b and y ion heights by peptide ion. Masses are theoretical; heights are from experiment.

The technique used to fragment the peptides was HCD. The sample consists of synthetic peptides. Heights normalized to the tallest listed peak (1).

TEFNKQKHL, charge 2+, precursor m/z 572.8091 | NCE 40
• 231.098 1.00 (b2)
• 269.161 0.90 (y2)
• 384.230 0.08 (y6++)
• 397.256 0.15 (y3)
• 438.732 0.13 (b7++)
• 457.764 0.11 (y7++)
• 525.314 0.10 (y4)
• 653.409 0.19 (y5)
• 748.362 0.09 (b6)
• 767.452 0.18 (y6)
• 914.521 0.21 (y7)

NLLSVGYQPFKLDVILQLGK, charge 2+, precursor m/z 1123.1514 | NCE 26
• 204.134 0.17 (y2)
• 228.134 0.22 (b2)
• 317.218 0.35 (y3)
• 341.218 0.34 (b3)
• 428.250 0.20 (b4)
• 445.277 0.24 (y4)
• 558.361 0.36 (y5)
• 584.340 0.16 (b6)
• 770.513 0.22 (y7)
• 787.932 0.17 (b14++)
• 844.475 0.21 (b15++)
• 859.996 0.33 (y15++)
• 875.462 0.15 (b8)
• 909.530 0.15 (y16++)
• 953.046 0.38 (y17++)
• 965.046 0.22 (b17++)
• 1009.588 0.22 (y18++)
• 1050.099 0.15 (b19++)
• 1370.841 1.00 (y12)
• 1475.789 0.17 (b13)
• 1687.942 0.26 (b15)
• 1718.984 0.41 (y15)
• 1801.026 0.29 (b16)
• 1929.084 0.15 (b17)

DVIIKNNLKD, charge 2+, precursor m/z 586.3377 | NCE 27
• 215.103 0.85 (b2)
• 262.140 0.40 (y2)
• 328.187 0.74 (b3)
• 366.206 0.03 (y6++)
• 375.224 0.04 (y3)
• 399.229 0.02 (b7++)
• 422.748 0.13 (y7++)
• 441.271 0.12 (b4)
• 479.290 1.00 (y8++)
• 489.267 0.03 (y4)
• 519.819 0.06 (b9++)
• 528.824 0.26 (y9++)
• 603.310 0.16 (y5)
• 683.409 0.02 (b6)
• 731.405 0.36 (y6)
• 797.452 0.08 (b7)
• 844.489 0.44 (y7)
• 910.536 0.19 (b8)
• 957.573 0.22 (y8)

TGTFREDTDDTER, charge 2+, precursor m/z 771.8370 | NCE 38
• 159.076 0.16 (b2)
• 175.119 1.00 (y1)
• 260.124 0.13 (b3)
• 304.162 0.05 (y2)
• 405.209 0.89 (y3)
• 520.236 0.43 (y4)
• 563.294 0.07 (b5)
• 635.263 0.04 (y5)
• 736.311 0.36 (y6)
• 807.363 0.32 (b7)
• 851.338 0.17 (y7)
• 980.380 0.38 (y8)
• 1023.438 0.46 (b9)
• 1138.465 0.55 (b10)
• 1239.512 0.04 (b11)
• 1368.555 0.07 (b12)

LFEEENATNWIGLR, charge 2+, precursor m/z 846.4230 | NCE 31
• 175.119 0.32 (y1)
• 261.160 0.65 (b2)
• 288.203 0.08 (y2)
• 345.224 1.00 (y3)
• 390.202 0.23 (b3)
• 458.309 0.40 (y4)
• 519.245 0.07 (b4)
• 644.388 0.29 (y5)
• 648.288 0.05 (b5)
• 758.431 0.43 (y6)
• 833.368 0.07 (b7)
• 859.478 0.82 (y7)
• 930.516 0.60 (y8)
• 1044.558 0.85 (y9)
• 1173.601 0.58 (y10)
• 1302.644 0.54 (y11)
• 1431.686 0.51 (y12)
• 1578.755 0.04 (y13)

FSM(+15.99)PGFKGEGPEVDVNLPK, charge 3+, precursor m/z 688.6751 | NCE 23
• 235.108 0.03 (b2)
• 244.166 0.05 (y2)
• 382.143 0.14 (b3)
• 505.779 0.06 (y9++)
• 534.290 0.04 (y10++)
• 570.361 0.03 (y5)
• 640.784 0.03 (b12++)
• 685.388 0.07 (y6)
• 690.319 0.01 (b13++)
• 691.370 0.04 (y13++)
• 747.832 0.01 (b14++)
• 764.904 0.01 (y14++)
• 784.456 0.04 (y7)
• 793.415 0.04 (y15++)
• 841.941 1.00 (y16++)
• 910.930 0.02 (b17++)
• 913.499 0.02 (y8)
• 915.459 0.07 (y17++)
• 958.975 0.02 (y18++)
• 959.456 0.03 (b18++)
• 997.445 0.02 (b9)
• 1054.466 0.02 (b10)
• 1067.573 0.02 (y10)
• 1253.637 0.01 (y12)

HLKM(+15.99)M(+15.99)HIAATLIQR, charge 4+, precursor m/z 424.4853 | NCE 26
• 175.119 0.15 (y1)
• 208.634 0.10 (y3++)
• 251.150 0.11 (b2)
• 265.176 0.04 (y4++)
• 303.178 0.73 (y2)
• 308.491 0.02 (b7+++)
• 315.700 0.01 (y5++)
• 332.170 0.05 (b8+++)
• 355.849 0.02 (b9+++)
• 389.532 0.04 (b10+++)
• 390.553 0.04 (y10+++)
• 405.691 0.16 (b6++)
• 416.262 1.00 (y3)
• 462.233 0.15 (b7++)
• 497.752 0.13 (b8++)
• 529.346 0.27 (y4)
• 533.270 0.31 (b9++)
• 583.794 0.46 (b10++)
• 630.393 0.07 (y5)
• 640.336 0.12 (b11++)
• 701.430 0.04 (y6)

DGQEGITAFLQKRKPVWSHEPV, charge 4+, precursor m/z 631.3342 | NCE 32
• 118.086 0.06 (y1)
• 173.056 0.15 (b2)
• 215.139 1.00 (y2)
• 301.114 0.13 (b3)
• 344.182 0.02 (y3)
• 430.157 0.04 (b4)
• 584.330 0.03 (y14+++)
• 608.009 0.02 (y15+++)
• 641.691 0.10 (y16+++)
• 679.386 0.03 (y17+++)
• 681.886 0.01 (y11++)
• 698.393 0.08 (y18+++)
• 741.408 0.04 (y19+++)
• 745.915 0.03 (y12++)
• 802.457 0.03 (y13++)
• 875.991 0.06 (y14++)
• 911.510 0.06 (y15++)
• 962.034 0.07 (y16++)

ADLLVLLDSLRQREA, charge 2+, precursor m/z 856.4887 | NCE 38
• 187.071 0.04 (b2)
• 300.155 0.56 (b3)
• 375.199 0.02 (y3)
• 413.239 0.28 (b4)
• 430.241 1.00 (y7++)
• 487.754 0.01 (y8++)
• 503.257 0.07 (y4)
• 512.308 0.13 (b5)
• 544.296 0.02 (y9++)
• 600.838 0.03 (y10++)
• 625.392 0.03 (b6)
• 650.373 0.03 (y11++)
• 706.915 0.03 (y12++)
• 747.444 0.03 (b13++)
• 763.457 0.33 (y13++)
• 811.965 0.03 (b14++)
• 820.970 0.23 (y14++)
• 859.474 0.16 (y7)
• 974.501 0.03 (y8)
• 1087.585 0.04 (y9)
• 1200.670 0.05 (y10)
• 1299.738 0.03 (y11)